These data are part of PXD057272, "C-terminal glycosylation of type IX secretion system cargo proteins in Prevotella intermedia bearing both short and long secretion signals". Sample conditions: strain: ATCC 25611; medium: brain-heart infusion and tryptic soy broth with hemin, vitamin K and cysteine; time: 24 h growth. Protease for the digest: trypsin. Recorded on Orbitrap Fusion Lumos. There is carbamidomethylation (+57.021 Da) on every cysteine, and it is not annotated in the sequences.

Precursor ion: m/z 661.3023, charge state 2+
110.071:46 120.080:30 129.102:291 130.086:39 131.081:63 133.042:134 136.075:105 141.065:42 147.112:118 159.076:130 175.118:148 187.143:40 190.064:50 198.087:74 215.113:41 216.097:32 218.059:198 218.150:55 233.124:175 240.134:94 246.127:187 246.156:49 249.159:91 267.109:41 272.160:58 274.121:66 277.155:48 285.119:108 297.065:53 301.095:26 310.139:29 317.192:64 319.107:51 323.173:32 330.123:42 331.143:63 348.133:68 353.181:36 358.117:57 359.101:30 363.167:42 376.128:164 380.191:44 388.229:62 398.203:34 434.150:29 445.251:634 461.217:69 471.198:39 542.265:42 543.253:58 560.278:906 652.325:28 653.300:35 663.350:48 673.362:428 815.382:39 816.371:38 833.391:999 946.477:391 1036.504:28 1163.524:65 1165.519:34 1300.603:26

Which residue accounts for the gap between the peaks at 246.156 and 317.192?
The separation is 71.036, consistent with alanine (A) at residue mass 71.037.

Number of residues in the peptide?
Length: 13 residues.

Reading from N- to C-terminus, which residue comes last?
Arginine, symbol R.

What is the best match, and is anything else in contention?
{"GTGCICLN(deam)GAAAR": "firm"}

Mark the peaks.
833.39 is y8+ | 560.28 is y6+ | 445.25 is y5+ | 673.36 is y7+ | 946.48 is y9+ | 218.06 is int. GC | 246.13 is int. CI-CO | 376.13 is b4+ | 175.12 is y1+ | 133.04 is imm(C(cam)) | 159.08 is b2+ | 198.09 is b3-H2O+ | 348.13 is a4+ | 274.12 is int. CI | 1163.52 is y11+ | 317.19 is y3+ | 331.14 is int. GCI | 131.08 is a2+ | 388.23 is y4+ | 543.25 is y6-NH3+ | 358.12 is b4-H2O+ | 319.11 is int. TGC | 190.06 is int. GC-CO | 246.16 is y2+ | 141.07 is b2-H2O+ | 471.20 is b5-H2O+ | 816.37 is y8-NH3+ | 216.10 is b3+ | 434.15 is int. CIC | 301.10 is int. TGC-H2O

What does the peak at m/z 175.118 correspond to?
The ion observed at m/z 175.118 is y1+. It represents the last residue (R), charge 1+.